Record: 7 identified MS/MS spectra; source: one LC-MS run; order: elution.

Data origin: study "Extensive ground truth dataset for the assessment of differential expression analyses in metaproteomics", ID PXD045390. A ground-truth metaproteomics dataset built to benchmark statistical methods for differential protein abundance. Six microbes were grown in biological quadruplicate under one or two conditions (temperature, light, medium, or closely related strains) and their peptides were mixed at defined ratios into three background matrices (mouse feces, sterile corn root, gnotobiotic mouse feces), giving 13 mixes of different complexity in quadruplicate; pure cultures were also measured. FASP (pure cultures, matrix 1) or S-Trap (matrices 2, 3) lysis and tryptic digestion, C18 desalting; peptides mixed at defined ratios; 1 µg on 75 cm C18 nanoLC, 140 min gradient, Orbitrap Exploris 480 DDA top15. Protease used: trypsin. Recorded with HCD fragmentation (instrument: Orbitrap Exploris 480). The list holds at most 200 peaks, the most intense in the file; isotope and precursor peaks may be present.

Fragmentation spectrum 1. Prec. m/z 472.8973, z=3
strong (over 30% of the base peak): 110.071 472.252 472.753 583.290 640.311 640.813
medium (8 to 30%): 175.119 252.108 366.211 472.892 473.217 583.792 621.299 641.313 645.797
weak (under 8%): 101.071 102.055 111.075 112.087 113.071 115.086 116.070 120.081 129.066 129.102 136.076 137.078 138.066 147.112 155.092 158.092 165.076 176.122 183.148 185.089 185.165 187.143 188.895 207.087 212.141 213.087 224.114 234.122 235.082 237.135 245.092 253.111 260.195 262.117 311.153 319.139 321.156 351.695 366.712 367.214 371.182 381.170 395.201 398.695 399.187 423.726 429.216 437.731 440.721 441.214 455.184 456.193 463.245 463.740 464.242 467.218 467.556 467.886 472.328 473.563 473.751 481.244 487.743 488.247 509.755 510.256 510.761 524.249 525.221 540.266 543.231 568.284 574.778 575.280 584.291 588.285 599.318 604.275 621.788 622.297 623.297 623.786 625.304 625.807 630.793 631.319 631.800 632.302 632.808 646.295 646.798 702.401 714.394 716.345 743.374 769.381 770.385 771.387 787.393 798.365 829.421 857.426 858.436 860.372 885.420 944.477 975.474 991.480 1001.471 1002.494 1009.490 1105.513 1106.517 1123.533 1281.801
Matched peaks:
- y1 +R, 175.119
- y3 +GY, 395.201
- y4 +E, 524.249
- y5 +P, 621.299
- y5^2+, 311.153
- y7^2+ +PR, 437.731
- y8^2+ +S, 481.244
- y9^2+ +G, 509.755
- y10^2+ +F, 583.290
- y11^2+ +N, 640.311
- b2 +HN, 252.108
- b5 +FGS, 543.231
- b7^2+ +PR, 398.695
- b11^2+, 621.788
- y1-NH3, 158.092
- y2-NH3, 321.156
- y5-NH3, 604.275
- y7-NH3, 857.426
- y7-NH3^2+, 429.216
- y9-NH3, 1001.471
- y10-NH3^2+, 574.778
- y11-NH3^2+, 631.800
- b2-NH3, 235.082
- b3-H2O, 381.170
- b5-H2O, 525.221
- a2, 224.114
- a3, 371.182
- precursor-NH3^3+, 467.218
- precursor^3+, 472.892
- int(NF-CO), 234.122
- int(NF), 262.117
- int(NFG), 319.139
- imm. E, 102.055
- imm. H, 110.071
- imm. R-NH3, 112.087
- imm. F, 120.081
- imm. Y, 136.076
- imm. H M+1, 111.075
- imm. Y M+1, 137.078
- y1 M+1, 176.122
- b2 M+1, 253.111
- precursor-NH3^3+ M+1, 467.556
- y9^2+ M+1, 510.256
- y9^2+ M+2, 510.761
- y10-NH3^2+ M+1, 575.280
- y10^2+ M+1, 583.792
- y10^2+ M+2, 584.291
- y5 M+1, 622.297
- y5 M+2, 623.297
- y11-NH3^2+ M+1, 632.302
- y11-NH3^2+ M+2, 632.808
- y11^2+ M+1, 640.813
- y11^2+ M+2, 641.313
- y7-NH3 M+1, 858.436
Likeliest peptide: HNFGSPRPEGYR
Est. probability: 0.99
Alternatives: none in contention

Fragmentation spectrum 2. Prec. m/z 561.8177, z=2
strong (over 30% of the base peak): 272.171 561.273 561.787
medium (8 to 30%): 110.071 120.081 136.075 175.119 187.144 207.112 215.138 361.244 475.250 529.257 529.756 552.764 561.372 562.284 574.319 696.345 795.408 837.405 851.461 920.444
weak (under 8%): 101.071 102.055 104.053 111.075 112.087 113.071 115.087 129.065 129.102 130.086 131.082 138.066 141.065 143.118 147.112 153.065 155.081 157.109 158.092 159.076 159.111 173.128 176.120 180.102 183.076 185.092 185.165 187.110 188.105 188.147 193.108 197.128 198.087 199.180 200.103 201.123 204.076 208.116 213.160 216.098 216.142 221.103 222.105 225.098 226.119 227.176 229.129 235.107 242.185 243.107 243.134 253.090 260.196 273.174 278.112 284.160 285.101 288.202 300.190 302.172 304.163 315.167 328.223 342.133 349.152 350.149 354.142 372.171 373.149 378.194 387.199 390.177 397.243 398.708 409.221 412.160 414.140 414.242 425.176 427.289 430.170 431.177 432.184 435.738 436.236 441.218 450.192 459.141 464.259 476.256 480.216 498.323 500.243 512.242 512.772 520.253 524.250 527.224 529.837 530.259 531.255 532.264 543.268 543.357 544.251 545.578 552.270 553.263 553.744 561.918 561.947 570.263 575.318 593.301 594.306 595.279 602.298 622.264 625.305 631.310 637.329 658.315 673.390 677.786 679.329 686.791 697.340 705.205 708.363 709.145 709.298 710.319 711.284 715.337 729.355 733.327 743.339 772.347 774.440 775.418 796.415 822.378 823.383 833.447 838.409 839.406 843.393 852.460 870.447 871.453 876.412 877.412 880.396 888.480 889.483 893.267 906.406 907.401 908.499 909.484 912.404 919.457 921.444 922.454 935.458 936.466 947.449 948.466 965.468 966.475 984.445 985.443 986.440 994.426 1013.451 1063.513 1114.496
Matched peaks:
- y1 +R, 175.119
- y2 +P, 272.171
- y3 +D, 387.199
- y5 +TH, 625.305
- y6 +A, 696.345
- y7 +V, 795.408
- y8 +I, 908.499
- b2 +TL, 215.138
- b3 +I, 328.223
- b4 +V, 427.289
- b5 +A, 498.323
- b8 +THD, 851.461
- y1-H2O, 157.109
- y1-NH3, 158.092
- b2-H2O, 197.128
- b8-H2O, 833.447
- a2, 187.144
- int(THD), 354.142
- int(VATH), 409.221
- int(ATHD), 425.176
- imm. H, 110.071
- imm. R-NH3, 112.087
- imm. H M+1, 111.075
- y1 M+1, 176.120
- a2 M+1, 188.147
- b2 M+1, 216.142
- y2 M+1, 273.174
- y7 M+1, 796.415
- b8 M+1, 852.460
Likeliest peptide: TLIVATHDPR
Est. probability: 0.99
Alternatives: none in contention
Another precursor seems to contribute: AYNTVVPSSGK (2+, m/z 561.79): y1 147.112, b2 235.107, b3 349.152, y5 475.250, y6 574.319, y7 673.390, y9 888.480, b9 919.457

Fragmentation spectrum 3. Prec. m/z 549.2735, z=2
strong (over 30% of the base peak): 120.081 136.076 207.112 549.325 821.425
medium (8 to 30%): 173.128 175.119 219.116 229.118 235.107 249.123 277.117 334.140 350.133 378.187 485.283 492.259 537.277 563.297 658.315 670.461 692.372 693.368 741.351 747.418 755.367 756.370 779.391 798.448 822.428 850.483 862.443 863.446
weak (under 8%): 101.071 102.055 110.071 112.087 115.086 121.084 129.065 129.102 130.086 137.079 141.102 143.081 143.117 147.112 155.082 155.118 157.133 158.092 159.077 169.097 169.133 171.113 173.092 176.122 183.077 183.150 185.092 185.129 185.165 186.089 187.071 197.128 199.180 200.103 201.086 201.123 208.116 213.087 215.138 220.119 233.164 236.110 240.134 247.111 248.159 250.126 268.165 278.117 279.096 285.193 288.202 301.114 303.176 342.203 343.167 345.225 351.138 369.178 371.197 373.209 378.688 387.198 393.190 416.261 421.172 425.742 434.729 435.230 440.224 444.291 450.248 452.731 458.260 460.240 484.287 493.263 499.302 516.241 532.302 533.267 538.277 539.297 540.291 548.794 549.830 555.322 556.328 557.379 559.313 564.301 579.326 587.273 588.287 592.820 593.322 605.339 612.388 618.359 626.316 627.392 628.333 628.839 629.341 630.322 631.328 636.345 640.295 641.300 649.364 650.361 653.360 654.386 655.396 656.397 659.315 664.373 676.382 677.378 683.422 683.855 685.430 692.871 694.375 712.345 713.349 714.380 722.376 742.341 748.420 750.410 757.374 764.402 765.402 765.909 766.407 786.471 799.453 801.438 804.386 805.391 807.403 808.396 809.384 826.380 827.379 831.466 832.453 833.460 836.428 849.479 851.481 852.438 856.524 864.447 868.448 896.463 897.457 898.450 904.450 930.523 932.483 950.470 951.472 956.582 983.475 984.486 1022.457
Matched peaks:
- y1 +R, 175.119
- y3 +GA, 303.176
- y4 +F, 450.248
- y5 +S, 537.277
- y6 +V, 636.345
- y7 +G, 693.368
- y8 +A, 764.402
- y9 +G, 821.425
- y10 +E, 950.470
- b2 +FE, 277.117
- b3 +G, 334.140
- y1-NH3, 158.092
- a2, 249.123
- int(GAG), 186.089
- imm. E, 102.055
- imm. R-NH3, 112.087
- imm. F, 120.081
- imm. F M+1, 121.084
- y1 M+1, 176.122
- a2 M+1, 250.126
- y5 M+1, 538.277
- y7 M+1, 694.375
- y8 M+1, 765.402
- y9 M+1, 822.428
- y10 M+1, 951.472
Likeliest peptide: FEGAGVSFGAR
Est. probability: 0.99
Alternatives: none in contention
Another precursor seems to contribute: AYDALM(+15.99)QIR (2+, m/z 548.78): b2 235.107, y2 288.202, b3 350.133, y3 416.261, b4 421.172, y4 563.297, y5 676.382, y6 747.418, y7 862.443

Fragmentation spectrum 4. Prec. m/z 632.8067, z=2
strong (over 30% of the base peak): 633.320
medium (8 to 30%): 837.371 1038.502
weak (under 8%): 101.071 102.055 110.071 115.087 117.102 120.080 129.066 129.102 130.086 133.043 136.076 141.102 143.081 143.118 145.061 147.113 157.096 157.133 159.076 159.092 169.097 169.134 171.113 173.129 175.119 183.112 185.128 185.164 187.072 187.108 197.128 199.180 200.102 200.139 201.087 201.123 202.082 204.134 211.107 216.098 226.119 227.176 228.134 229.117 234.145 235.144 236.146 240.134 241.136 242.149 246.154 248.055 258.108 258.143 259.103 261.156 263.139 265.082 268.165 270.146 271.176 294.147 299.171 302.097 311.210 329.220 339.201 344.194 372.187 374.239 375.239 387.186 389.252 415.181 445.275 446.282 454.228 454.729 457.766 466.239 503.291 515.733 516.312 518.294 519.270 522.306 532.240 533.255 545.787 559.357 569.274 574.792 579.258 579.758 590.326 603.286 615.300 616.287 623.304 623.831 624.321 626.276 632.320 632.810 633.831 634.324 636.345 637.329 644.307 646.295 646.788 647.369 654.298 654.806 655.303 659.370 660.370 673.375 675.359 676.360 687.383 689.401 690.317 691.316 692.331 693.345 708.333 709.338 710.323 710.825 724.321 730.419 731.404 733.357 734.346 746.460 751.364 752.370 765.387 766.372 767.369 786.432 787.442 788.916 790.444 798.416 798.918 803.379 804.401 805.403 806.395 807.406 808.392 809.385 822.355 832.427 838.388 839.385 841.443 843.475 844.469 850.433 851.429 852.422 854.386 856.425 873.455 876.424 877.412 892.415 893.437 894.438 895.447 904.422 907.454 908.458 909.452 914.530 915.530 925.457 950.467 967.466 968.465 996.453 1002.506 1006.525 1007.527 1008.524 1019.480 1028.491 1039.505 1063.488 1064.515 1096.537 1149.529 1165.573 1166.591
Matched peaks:
- y1 +K, 147.113
- y2 +M(+15.99), 294.147
- y5 +DTI, 623.304
- y6 +Q, 751.364
- y7 +V, 850.433
- b2 +AD, 187.072
- b3 +D, 302.097
- b4 +L, 415.181
- y1-H2O, 129.102
- y1-NH3, 130.086
- y6-H2O, 733.357
- y7-CH4SO, 786.432
- y7-H2O, 832.427
- a2, 159.076
- a4, 387.186
- precursor^2+, 632.810
- imm. Q, 101.071
- y6 M+1, 752.370
- y7-CH4SO M+1, 787.442
- y7 M+1, 851.429
Likeliest peptide: ADDLVQDTIM(+15.99)K
Est. probability: 0.90
Alternatives: none in contention
Another precursor seems to contribute: VGTVTM(+15.99)DVAGAVK (2+, m/z 632.33): b2 157.096, b3 258.143, y4 374.239, y5 445.275, y7 659.370, y9 907.454, y10 1006.525

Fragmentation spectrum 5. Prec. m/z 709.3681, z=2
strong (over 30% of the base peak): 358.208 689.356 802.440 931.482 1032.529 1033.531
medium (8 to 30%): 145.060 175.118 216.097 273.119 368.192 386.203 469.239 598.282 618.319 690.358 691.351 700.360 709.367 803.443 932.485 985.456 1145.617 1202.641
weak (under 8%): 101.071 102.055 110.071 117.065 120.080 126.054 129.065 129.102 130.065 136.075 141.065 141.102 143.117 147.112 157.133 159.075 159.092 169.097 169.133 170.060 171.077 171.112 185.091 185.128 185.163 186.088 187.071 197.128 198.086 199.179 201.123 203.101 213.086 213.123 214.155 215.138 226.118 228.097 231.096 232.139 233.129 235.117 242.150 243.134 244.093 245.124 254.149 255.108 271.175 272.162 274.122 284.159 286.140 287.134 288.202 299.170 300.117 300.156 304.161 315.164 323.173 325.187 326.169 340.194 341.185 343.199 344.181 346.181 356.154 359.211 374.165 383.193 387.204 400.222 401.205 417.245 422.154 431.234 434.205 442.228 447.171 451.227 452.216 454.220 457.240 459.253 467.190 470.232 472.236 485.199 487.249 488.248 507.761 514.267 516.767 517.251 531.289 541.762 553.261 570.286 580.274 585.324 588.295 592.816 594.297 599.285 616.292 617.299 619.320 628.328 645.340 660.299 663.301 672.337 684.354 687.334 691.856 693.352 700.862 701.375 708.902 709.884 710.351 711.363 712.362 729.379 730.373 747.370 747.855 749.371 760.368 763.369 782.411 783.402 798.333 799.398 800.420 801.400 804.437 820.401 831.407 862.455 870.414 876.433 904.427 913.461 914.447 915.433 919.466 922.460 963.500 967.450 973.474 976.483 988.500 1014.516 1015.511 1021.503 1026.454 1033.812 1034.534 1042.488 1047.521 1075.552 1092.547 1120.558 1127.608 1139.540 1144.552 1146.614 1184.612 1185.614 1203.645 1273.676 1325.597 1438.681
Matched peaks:
- y1 +R, 175.118
- y2 +E, 304.161
- y3 +L, 417.245
- y4 +N, 531.289
- y5 +S, 618.319
- y6 +A, 689.356
- y7 +I, 802.440
- y8 +E, 931.482
- y9 +T, 1032.529
- y9^2+, 516.767
- y10 +L, 1145.617
- y11 +G, 1202.641
- y12 +A, 1273.676
- b2 +SG, 145.060
- b3 +A, 216.097
- b4 +G, 273.119
- b5 +L, 386.203
- b6 +T, 487.249
- b7 +E, 616.292
- b8 +I, 729.379
- b9 +A, 800.420
- y2-NH3, 287.134
- y3-NH3, 400.222
- y8-NH3, 914.447
- y8-H2O^2+, 457.240
- y9-H2O, 1014.516
- y9-H2O^2+, 507.761
- y10-H2O, 1127.608
- y11-NH3, 1185.614
- y11-H2O^2+, 592.816
- y12-H2O^2+, 628.328
- b3-H2O, 198.086
- b4-H2O, 255.108
- b5-H2O, 368.192
- b6-H2O, 469.239
- b7-H2O, 598.282
- b8-H2O, 711.363
- a2, 117.065
- a4, 245.124
- a5, 358.208
- a6, 459.253
- a7, 588.295
- precursor-H2O^2+, 700.360
- precursor^2+, 709.367
- int(GA-CO), 101.071
- int(GA), 129.065
- int(AS-H2O), 141.065
- int(GL-CO), 143.117
- int(IA-CO), 157.133
- int(AS), 159.075
- int(GL), 171.112
- int(IA), 185.128
- int(GAG), 186.088
- int(LT-H2O), 197.128
- int(TE-CO), 203.101
- int(TE-H2O), 213.086
- int(LT), 215.138
- int(TE), 231.096
- int(AGL), 242.150
- int(EI), 243.134
- int(GLT-H2O), 254.149
- int(GLT), 272.162
- int(GAGL), 299.170
- int(SNL), 315.164
- int(LTE-H2O), 326.169
- int(AGLT), 343.199
- int(LTE), 344.181
- int(GLTE), 401.205
- imm. E, 102.055
- b4 M+1, 274.122
- a5 M+1, 359.211
- b5 M+1, 387.204
- b6 M+1, 488.248
- b7-H2O M+1, 599.285
- b7 M+1, 617.299
- y5 M+1, 619.320
- y6 M+1, 690.358
- precursor-H2O^2+ M+1, 700.862
- b8-H2O M+1, 712.362
- y7 M+1, 803.443
- y8 M+1, 932.485
- y9-H2O M+1, 1015.511
- y9 M+1, 1033.531
- y9 M+2, 1034.534
- y10 M+1, 1146.614
- y11 M+1, 1203.645
Likeliest peptide: SGAGLTEIASNLER
Est. probability: 0.99
Alternatives: none in contention
Another precursor seems to contribute: ADLIDRADDPAGDLPYGAQR (3+, m/z 710.35): b2 187.071, b3 300.156, y4 431.234, y5 594.297, y6 691.351, y7 804.437, y8 919.466, y9 976.483, b9 985.456, y10 1047.521, b13 1325.597, b14 1438.681

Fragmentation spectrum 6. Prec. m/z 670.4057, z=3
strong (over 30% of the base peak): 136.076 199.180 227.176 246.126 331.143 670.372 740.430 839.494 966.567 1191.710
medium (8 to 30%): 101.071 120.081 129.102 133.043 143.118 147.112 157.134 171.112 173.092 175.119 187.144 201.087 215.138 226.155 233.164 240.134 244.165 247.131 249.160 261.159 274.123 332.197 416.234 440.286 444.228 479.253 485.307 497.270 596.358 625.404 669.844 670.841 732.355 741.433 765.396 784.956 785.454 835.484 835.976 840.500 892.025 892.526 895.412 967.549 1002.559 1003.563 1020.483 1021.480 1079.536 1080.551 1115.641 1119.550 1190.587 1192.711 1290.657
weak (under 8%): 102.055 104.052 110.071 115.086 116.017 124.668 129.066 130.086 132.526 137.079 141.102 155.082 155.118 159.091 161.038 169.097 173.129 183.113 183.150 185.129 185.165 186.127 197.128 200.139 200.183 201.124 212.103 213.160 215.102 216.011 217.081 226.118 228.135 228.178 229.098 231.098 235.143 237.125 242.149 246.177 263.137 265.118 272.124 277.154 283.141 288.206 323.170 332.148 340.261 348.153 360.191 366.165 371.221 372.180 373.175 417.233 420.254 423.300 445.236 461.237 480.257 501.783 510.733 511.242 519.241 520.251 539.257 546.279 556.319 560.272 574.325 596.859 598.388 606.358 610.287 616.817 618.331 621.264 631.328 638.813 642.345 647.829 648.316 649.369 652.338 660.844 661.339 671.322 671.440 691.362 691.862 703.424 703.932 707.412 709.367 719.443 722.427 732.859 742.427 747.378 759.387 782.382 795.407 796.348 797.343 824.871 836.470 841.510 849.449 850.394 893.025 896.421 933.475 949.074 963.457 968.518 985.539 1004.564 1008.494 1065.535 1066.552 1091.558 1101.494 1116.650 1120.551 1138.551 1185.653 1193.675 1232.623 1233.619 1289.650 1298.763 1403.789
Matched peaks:
- y1 +K, 147.112
- y2 +V, 246.177
- y5 +PAA, 485.307
- y6 +L, 598.388
- y10, 966.567
- y12 +PK, 1191.710
- y12^2+, 596.358
- y14^2+ +TL, 703.424
- y15^2+ +Y, 784.956
- y16^2+ +T, 835.484
- y17^2+ +I, 892.025
- b2 +LI, 227.176
- b3 +I, 340.261
- y1-H2O, 129.102
- y1-NH3, 130.086
- b4-H2O, 423.300
- a2, 199.180
- int(PAA), 240.134
- int(AAV), 242.149
- int(AAE), 272.124
- int(TYT-H2O), 348.153
- int(TYT), 366.165
- int(TLPK), 440.286
- int(ITYT), 479.253
- imm. E, 102.055
- imm. Y, 136.076
- imm. Y M+1, 137.079
- a2 M+1, 200.183
- b2 M+1, 228.178
- int(ITYT) M+1, 480.257
- y12^2+ M+1, 596.859
- y14^2+ M+1, 703.932
- y15^2+ M+1, 785.454
- y17^2+ M+1, 892.526
- y17^2+ M+2, 893.025
- y12 M+1, 1192.711
Likeliest peptide: LIITYTLPKPAAELPAAVK
Est. probability: 0.90
Alternatives: none in contention

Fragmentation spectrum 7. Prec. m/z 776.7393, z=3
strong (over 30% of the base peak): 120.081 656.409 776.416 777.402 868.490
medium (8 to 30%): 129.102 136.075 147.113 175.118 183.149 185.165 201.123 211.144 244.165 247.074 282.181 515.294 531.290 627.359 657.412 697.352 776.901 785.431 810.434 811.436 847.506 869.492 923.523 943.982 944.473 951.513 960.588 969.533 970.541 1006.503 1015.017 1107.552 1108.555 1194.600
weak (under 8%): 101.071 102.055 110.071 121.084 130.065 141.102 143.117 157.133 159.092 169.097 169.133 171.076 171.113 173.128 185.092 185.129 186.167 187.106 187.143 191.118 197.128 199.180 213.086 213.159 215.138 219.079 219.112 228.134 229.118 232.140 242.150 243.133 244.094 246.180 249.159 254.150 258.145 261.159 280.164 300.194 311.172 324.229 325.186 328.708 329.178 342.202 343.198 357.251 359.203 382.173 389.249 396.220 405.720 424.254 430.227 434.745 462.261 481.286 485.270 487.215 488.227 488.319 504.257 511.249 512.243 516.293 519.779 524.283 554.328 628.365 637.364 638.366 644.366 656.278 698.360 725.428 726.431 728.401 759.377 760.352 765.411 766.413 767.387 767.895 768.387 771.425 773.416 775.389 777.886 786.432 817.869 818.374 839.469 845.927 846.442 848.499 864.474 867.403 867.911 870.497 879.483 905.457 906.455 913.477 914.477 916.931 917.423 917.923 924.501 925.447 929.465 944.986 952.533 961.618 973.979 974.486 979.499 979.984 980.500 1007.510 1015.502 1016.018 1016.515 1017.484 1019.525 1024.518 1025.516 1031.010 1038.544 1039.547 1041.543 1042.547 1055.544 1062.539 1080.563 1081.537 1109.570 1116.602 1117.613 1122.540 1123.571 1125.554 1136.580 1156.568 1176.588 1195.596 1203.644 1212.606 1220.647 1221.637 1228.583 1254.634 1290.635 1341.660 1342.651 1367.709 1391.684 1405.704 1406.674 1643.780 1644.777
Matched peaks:
- y1 +R, 175.118
- y3 +IT, 389.249
- y4 +V, 488.319
- y6 +PA, 656.409
- y6^2+, 328.708
- y7 +D, 771.425
- y8 +P, 868.490
- y8^2+, 434.745
- y9 +T, 969.533
- y9^2+, 485.270
- y10 +F, 1116.602
- y11 +S, 1203.644
- y13 +DS, 1405.704
- b5, 487.215
- b7 +PI, 697.352
- b8 +L, 810.434
- b8^2+, 405.720
- b9 +I, 923.523
- b9^2+, 462.261
- b10 +D, 1038.544
- b10^2+, 519.779
- b12 +SS, 1212.606
- y9-H2O, 951.513
- y16-NH3^2+, 864.474
- b11-H2O, 1107.552
- b12-H2O, 1194.600
- b13-H2O, 1341.660
- int(PIL), 324.229
- int(LID), 342.202
- imm. F, 120.081
- imm. F M+1, 121.084
- y6 M+1, 657.412
- b7 M+1, 698.360
- b8 M+1, 811.436
- y8 M+1, 869.492
- y8 M+2, 870.497
- y9 M+1, 970.541
- b10 M+1, 1039.547
- b11-H2O M+1, 1108.555
- y10 M+1, 1117.613
- b12-H2O M+1, 1195.596
Likeliest peptide: DAKGDPILIDSSFTPDPAVITR
Est. probability: 0.99
Alternatives: none in contention
Another precursor seems to contribute: LSVAAPVGLEHMVGMASTGYLPK (3+, m/z 776.74): y1 147.113, b2 201.123, y2 244.165, y3 357.251, y7 765.411, y11 1123.571, y13 1391.684